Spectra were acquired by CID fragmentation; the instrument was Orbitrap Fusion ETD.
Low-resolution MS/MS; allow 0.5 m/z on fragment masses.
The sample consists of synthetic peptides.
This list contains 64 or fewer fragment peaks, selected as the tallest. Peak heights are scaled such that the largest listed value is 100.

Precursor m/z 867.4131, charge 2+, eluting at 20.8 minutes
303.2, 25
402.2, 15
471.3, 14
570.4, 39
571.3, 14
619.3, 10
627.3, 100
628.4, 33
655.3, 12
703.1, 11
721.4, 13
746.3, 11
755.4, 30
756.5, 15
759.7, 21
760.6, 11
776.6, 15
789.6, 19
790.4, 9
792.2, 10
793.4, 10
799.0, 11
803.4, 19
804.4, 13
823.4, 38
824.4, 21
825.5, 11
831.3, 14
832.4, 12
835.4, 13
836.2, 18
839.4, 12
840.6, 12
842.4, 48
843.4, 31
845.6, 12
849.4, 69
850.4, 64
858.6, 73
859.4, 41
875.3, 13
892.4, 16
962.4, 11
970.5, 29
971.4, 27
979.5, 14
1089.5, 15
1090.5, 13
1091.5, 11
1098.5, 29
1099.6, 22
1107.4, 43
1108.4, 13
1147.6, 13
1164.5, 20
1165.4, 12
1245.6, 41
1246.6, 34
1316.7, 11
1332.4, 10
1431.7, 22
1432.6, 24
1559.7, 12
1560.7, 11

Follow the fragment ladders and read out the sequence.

Precursor m/z 867.4131 at 2+ works out to 1732.812 Da neutral mass.

y ions, from the C-terminus, starting at water plus a proton (19.018):
y2 303.2: +284.2 = perhaps F + H, or H + M(+15.99), or K/Q + R (order unknown)
y3 402.2: +99.0 = V
y5 570.4: +168.2 = perhaps A + P (order unknown)
y6 627.3: +56.9 = G
y7 755.4: +128.1 = K/Q
y8 842.4: +87.0 = S
y9 970.5: +128.1 = K/Q
y10 1098.5: +128.0 = K/Q
y11 1245.6: +147.1 = F
y12 1316.7: +71.1 = A
The whole peptide (MH+) lies 417.1 above the last y ion, matching a gap, left open

b ions, from the N-terminus, starting at a proton (1.007):
b? 892.4: +891.4 = a gap, left open
b? 979.5: +87.1 = S
b? 1107.4: +127.9 = K/Q
b? 1164.5: +57.1 = G
b? 1332.4: +167.9 = perhaps A + P (order unknown)
b? 1431.7: +99.3 = V
b? 1559.7: +128.0 = K/Q
Delta (MH+ - H2O - last b): 156.1 = R

From these steps alone: {417.1}AF(K/Q)(K/Q)S(K/Q)G{167.9}V(K/Q)R.

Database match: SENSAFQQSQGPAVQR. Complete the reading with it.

Gap 417.1 -> SENS (417.150)
Gap 167.9 -> PA (168.090)
Calculated mass 1732.813 Da; observed 1732.812 Da.

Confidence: firm
Peaks accounted for: 303.2 is y2; 402.2 is y3; 570.4 is y5; 627.3 is y6; 755.4 is y7; 842.4 is y8; 970.5 is y9; 1098.5 is y10; 1245.6 is y11; 1316.7 is y12; 892.4 is b8; 979.5 is b9; 1107.4 is b10; 1164.5 is b11; 1332.4 is b13; 1431.7 is b14; 1559.7 is b15; 619.3 is b6-17; 746.3 is b7-18; 875.3 is b8-17; 962.4 is b9-17; 1089.5 is b10-18; 858.6 is precursor-18(2+); 571.3 is y5 13C; 628.4 is y6 13C; 756.5 is y7 13C; 843.4 is y8 13C; 1090.5 is b10-18 13C; 1099.6 is y10 13C; 1108.4 is b10 13C; 1165.4 is b11 13C; 1246.6 is y11 13C; 1432.6 is b14 13C; 1560.7 is b15 13C